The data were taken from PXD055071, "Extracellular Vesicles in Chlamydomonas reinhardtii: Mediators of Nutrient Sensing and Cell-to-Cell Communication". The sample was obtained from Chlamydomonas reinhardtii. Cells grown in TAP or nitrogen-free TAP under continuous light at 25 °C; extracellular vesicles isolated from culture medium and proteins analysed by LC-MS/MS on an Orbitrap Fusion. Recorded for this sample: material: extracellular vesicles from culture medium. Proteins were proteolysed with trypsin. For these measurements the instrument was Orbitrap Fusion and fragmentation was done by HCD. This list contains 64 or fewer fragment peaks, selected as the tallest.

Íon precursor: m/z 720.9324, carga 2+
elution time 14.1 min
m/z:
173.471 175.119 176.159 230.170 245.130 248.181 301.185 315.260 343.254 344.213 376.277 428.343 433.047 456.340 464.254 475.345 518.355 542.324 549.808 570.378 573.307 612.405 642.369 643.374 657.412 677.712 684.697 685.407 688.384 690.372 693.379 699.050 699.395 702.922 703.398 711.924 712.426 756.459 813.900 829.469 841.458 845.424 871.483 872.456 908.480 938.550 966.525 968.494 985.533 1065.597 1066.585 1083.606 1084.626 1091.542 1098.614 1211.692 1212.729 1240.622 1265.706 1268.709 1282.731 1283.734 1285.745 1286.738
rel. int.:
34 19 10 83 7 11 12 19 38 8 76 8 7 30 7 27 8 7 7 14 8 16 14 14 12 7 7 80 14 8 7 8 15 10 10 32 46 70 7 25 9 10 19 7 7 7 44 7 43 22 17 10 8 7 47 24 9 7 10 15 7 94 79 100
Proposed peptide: [+229.1629]-LINDGSHVK[+229.1629]
Confidence: 99%
Lower-ranked matches: none close
Precursor error: +0.0 ppm | Backbone bonds with an ion: 7 of 8 | Neutral mass: 1439.850 Da | Residues whose order the peaks leave open: G5-S6
Peaks accounted for: 230.170 -> whole tag, 315.260 -> a1, 343.254 -> b1, 376.277 -> y1, 428.343 -> a2, 456.340 -> b2, 475.345 -> y2, 549.808 -> y8^2, 570.378 -> b3, 612.405 -> y3, 657.412 -> a4, 685.407 -> b4, 711.924 -> p-H2O^2, 712.426 -> p-NH3^2, 756.459 -> y5, 829.469 -> b6, 871.483 -> y6, 966.525 -> b7, 968.494 -> y7-NH3, 985.533 -> y7, 1065.597 -> b8, 1098.614 -> y8